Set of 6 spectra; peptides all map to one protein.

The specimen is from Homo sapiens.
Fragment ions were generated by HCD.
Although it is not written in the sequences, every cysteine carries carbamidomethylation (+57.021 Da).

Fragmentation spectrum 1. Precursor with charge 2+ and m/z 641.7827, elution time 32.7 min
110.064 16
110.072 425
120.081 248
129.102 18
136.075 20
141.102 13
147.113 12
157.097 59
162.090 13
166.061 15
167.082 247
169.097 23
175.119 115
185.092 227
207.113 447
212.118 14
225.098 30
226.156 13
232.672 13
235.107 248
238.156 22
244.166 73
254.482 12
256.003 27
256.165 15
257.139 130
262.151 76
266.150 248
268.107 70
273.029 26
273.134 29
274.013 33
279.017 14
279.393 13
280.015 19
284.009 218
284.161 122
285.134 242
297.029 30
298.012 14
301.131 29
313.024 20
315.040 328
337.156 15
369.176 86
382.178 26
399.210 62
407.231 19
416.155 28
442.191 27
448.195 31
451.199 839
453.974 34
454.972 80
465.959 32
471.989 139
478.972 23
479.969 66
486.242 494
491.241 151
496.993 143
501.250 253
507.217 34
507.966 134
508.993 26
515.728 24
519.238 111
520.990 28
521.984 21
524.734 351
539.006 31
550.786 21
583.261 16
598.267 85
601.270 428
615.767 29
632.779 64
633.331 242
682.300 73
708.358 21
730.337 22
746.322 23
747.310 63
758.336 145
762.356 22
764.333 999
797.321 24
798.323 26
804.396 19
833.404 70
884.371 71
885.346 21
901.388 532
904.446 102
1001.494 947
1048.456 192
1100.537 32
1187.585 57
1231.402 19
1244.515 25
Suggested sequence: SFFHYDSHSR (prob. 0.99)
Fragment matches: 110.072 [imm H], 120.081 [imm F], 136.075 [imm Y], 175.119 [y1], 207.113 [a2], 225.098 [internal-SH], 235.107 [b2], 257.139 [internal-FH-28], 262.151 [y2], 273.134 [internal-HY-28], 285.134 [internal-FH], 301.131 [internal-HY], 382.178 [b3], 399.210 [y3], 416.155 [internal-HYD], 442.191 [y7-18^2], 448.195 [internal-FHY], 451.199 [y7^2], 486.242 [y4], 491.241 [a4], 515.728 [y8-18^2], 519.238 [b4], 524.734 [y8^2], 583.261 [y5-18], 598.267 [y9^2], 601.270 [y5], 632.779 [parent-18^2], 682.300 [b5], 746.322 [y6-18], 747.310 [y6-17], 764.333 [y6], 797.321 [b6], 901.388 [y7], 1048.456 [y8]

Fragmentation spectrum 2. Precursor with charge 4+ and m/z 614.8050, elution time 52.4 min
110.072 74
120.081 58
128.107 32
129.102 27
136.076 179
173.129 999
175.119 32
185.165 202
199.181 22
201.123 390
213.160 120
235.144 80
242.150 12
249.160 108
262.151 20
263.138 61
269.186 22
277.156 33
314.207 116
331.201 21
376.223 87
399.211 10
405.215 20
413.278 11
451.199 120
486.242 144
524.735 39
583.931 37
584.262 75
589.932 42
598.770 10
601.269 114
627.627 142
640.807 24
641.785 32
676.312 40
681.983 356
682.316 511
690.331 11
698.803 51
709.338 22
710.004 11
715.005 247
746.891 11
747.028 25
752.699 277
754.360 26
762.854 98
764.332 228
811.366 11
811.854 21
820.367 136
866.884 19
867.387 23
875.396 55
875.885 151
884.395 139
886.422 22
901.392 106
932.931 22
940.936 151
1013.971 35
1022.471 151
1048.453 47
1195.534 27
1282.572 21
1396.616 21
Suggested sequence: SLLVYLQDKNSFFHYDSHSR (prob. 0.99)
Fragment matches: 110.072 [imm H], 120.081 [imm F], 136.076 [imm Y], 173.129 [a2], 175.119 [y1], 185.165 [internal-LV-28], 201.123 [b2], 213.160 [internal-LV], 235.144 [internal-VY-28], 242.150 [internal-LQ], 249.160 [internal-YL-28], 262.151 [y2], 263.138 [internal-VY], 277.156 [internal-YL], 314.207 [b3], 376.223 [internal-LVY], 399.211 [y3], 405.215 [internal-YLQ], 413.278 [b4], 451.199 [y7^2], 486.242 [y4], 524.735 [y8^2], 589.932 [y14^3], 601.269 [y5], 627.627 [y15^3], 641.785 [y10^2], 681.983 [y16^3], 682.316 [y16^3 isotope], 698.803 [y11^2], 715.005 [y17^3], 752.699 [y18^3], 762.854 [y12^2], 764.332 [y6], 811.366 [y13-18^2], 811.854 [y13-17^2], 820.367 [y13^2], 875.396 [y14-18^2], 875.885 [y14-17^2], 884.395 [y14^2], 901.392 [y7], 940.936 [y15^2], 1022.471 [y16^2], 1048.453 [y8], 1195.534 [y9], 1282.572 [y10], 1396.616 [y11]

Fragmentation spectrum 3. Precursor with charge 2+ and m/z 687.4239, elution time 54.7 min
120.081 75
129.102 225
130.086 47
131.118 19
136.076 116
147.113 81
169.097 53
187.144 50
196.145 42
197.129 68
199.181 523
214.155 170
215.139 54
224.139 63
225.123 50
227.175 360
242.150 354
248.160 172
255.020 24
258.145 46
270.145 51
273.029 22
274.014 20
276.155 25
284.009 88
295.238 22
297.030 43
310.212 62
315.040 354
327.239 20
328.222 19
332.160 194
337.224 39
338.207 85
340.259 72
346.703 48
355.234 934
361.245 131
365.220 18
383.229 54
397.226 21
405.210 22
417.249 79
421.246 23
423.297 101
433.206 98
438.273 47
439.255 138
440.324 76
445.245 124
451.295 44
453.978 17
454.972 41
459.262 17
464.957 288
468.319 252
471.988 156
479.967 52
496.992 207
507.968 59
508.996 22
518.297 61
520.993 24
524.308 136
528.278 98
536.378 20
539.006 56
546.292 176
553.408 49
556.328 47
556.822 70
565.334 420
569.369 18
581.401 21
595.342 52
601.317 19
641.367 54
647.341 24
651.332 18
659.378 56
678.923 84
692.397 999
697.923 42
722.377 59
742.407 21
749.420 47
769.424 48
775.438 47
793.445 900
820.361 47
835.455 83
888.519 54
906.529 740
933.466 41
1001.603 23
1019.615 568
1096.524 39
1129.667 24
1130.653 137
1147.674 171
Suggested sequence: LLQLLTPAYITK (prob. 0.99)
Fragment matches: 129.102 [y1-18], 130.086 [y1-17], 136.076 [imm Y], 147.113 [y1], 169.097 [internal-PA], 187.144 [internal-LT-28], 197.129 [internal-LT-18], 199.181 [a2], 214.155 [internal-LQ-28], 215.139 [internal-LT], 227.175 [b2], 242.150 [internal-LQ], 248.160 [y2], 270.145 [internal-TPA], 310.212 [internal-LLT-18], 327.239 [a3], 328.222 [internal-LLT], 332.160 [internal-PAY], 337.224 [b3-18], 338.207 [b3-17], 346.703 [y6^2], 355.234 [b3], 361.245 [y3], 383.229 [internal-LTPA], 397.226 [y7^2], 433.206 [internal-TPAY], 440.324 [a4], 445.245 [internal-PAYI], 451.295 [b4-17], 468.319 [b4], 524.308 [y4], 546.292 [internal-PAYIT], 553.408 [a5], 565.334 [y10-18^2], 581.401 [b5], 595.342 [y5], 692.397 [y6], 775.438 [y7-18], 793.445 [y7], 888.519 [y8-18], 906.529 [y8], 1001.603 [y9-18], 1019.615 [y9], 1129.667 [y10-18], 1130.653 [y10-17], 1147.674 [y10]

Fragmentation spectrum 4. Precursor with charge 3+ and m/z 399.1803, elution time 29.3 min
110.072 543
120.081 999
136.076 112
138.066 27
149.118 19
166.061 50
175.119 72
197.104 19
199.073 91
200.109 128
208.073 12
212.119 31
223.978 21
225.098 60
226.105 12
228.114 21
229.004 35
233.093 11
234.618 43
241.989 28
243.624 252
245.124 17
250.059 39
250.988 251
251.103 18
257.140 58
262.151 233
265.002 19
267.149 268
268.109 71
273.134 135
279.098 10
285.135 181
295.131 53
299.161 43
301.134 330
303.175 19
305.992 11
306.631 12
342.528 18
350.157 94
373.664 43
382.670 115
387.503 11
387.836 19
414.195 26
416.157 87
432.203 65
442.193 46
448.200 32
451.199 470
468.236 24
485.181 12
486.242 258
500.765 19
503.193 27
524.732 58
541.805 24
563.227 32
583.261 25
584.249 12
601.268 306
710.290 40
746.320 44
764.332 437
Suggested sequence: FFHYDSHSR (prob. 0.99)
Fragment matches: 110.072 [imm H], 120.081 [imm F], 136.076 [imm Y], 175.119 [y1], 197.104 [internal-SH-28], 200.109 [y3^2], 225.098 [internal-SH], 234.618 [y4-18^2], 243.624 [y4^2], 245.124 [y2-17], 251.103 [internal-YD-28], 257.140 [internal-FH-28], 262.151 [y2], 267.149 [a2], 279.098 [internal-YD], 285.135 [internal-FH], 301.134 [y7^3], 350.157 [y8^3], 373.664 [y6-18^2], 382.670 [y6^2], 414.195 [b3-18], 416.157 [internal-HYD], 432.203 [b3], 442.193 [y7-18^2], 448.200 [internal-FHY], 451.199 [y7^2], 468.236 [y4-18], 486.242 [y4], 524.732 [y8^2], 563.227 [internal-FHYD], 583.261 [y5-18], 601.268 [y5], 710.290 [b5], 746.320 [y6-18], 764.332 [y6]

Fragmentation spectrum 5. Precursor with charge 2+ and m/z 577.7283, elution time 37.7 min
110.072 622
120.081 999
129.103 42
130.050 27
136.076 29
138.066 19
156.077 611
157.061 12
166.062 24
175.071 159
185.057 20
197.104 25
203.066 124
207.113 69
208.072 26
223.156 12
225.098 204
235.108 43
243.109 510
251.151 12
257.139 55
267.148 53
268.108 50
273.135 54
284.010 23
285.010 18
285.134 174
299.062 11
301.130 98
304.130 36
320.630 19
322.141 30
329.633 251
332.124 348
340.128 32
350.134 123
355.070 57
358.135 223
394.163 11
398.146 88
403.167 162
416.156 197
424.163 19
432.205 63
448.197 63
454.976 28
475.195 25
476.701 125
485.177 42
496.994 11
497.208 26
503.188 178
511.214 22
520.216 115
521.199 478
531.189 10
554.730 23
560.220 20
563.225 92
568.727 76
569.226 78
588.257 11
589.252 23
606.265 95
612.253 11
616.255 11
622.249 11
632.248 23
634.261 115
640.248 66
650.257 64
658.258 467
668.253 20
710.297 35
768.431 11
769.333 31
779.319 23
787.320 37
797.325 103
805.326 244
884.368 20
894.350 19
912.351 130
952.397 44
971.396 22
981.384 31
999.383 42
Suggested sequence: N(+0.98)SFFHYDSH (prob. 0.99)
Fragment matches: 110.072 [imm H], 120.081 [imm F], 136.076 [imm Y], 138.066 [y1-18], 156.077 [y1], 175.071 [a2], 185.057 [b2-18], 203.066 [b2], 207.113 [internal-SF-28], 225.098 [y2-18], 235.108 [internal-SF], 243.109 [y2], 257.139 [internal-FH-28], 273.135 [internal-HY-28], 285.134 [internal-FH], 301.130 [internal-HY], 320.630 [y5-18^2], 322.141 [a3], 329.633 [y5^2], 332.124 [b3-18], 340.128 [y3-18], 350.134 [b3], 358.135 [y3], 394.163 [y6-18^2], 403.167 [y6^2], 416.156 [internal-HYD], 432.205 [internal-FFH], 448.197 [internal-FHY], 476.701 [y7^2], 497.208 [b4], 503.188 [y4-18], 511.214 [y8-18^2], 520.216 [y8^2], 521.199 [y4], 563.225 [internal-FHYD], 568.727 [parent-18^2], 569.226 [parent-18^2 isotope], 606.265 [a5], 616.255 [b5-18], 634.261 [b5], 640.248 [y5-18], 658.258 [y5], 769.333 [a6], 779.319 [b6-18], 787.320 [y6-18], 797.325 [b6], 805.326 [y6], 894.350 [b7-18], 912.351 [b7], 952.397 [y7], 999.383 [b8]

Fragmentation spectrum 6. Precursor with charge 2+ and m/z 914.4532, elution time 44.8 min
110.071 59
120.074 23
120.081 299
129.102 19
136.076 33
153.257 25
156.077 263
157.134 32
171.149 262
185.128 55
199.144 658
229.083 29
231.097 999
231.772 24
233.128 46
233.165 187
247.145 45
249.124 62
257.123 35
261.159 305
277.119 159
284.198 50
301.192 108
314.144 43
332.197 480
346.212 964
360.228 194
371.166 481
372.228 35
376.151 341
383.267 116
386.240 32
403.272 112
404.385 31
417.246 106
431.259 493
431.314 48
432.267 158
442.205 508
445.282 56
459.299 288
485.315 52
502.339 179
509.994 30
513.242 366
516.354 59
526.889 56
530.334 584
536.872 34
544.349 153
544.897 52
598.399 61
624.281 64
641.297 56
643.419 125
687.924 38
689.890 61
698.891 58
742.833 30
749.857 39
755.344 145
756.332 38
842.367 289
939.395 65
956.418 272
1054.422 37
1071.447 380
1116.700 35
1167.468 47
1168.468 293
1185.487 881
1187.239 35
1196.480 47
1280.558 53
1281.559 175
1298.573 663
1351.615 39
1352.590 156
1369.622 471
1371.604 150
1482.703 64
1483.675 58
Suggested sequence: VVFLAINDNSNQAAGGTH (prob. 0.99)
Fragment matches: 110.071 [imm H], 120.081 [imm F], 156.077 [y1], 157.134 [internal-LA-28], 171.149 [a2], 185.128 [internal-LA], 199.144 [b2], 233.165 [internal-FL-28], 247.145 [internal-VF], 257.123 [y2], 261.159 [internal-FL], 314.144 [y3], 332.197 [internal-FLA], 346.212 [b3], 360.228 [internal-VFL], 371.166 [y4], 442.205 [y5], 445.282 [internal-FLAI], 459.299 [b4], 502.339 [a5], 513.242 [y6], 530.334 [b5], 641.297 [y7], 643.419 [b6], 755.344 [y8], 842.367 [y9], 939.395 [y10-17], 956.418 [y10], 1054.422 [y11-17], 1071.447 [y11], 1167.468 [y12-18], 1168.468 [y12-17], 1185.487 [y12], 1280.558 [y13-18], 1298.573 [y13], 1352.590 [y14-17], 1482.703 [y15]

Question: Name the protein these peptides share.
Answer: Sentrin-specific protease 8 (SENP8, Q96LD8).

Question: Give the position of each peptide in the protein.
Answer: VVFLAINDNSNQAAGGTH (85-102), SLLVYLQDKNSFFHYDSHSR (104-123), NSFFHYDSH (113-121), SFFHYDSHSR (114-123), FFHYDSHSR (115-123), LLQLLTPAYITK (186-197).

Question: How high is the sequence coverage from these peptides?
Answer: 50 out of 212 residues (24%).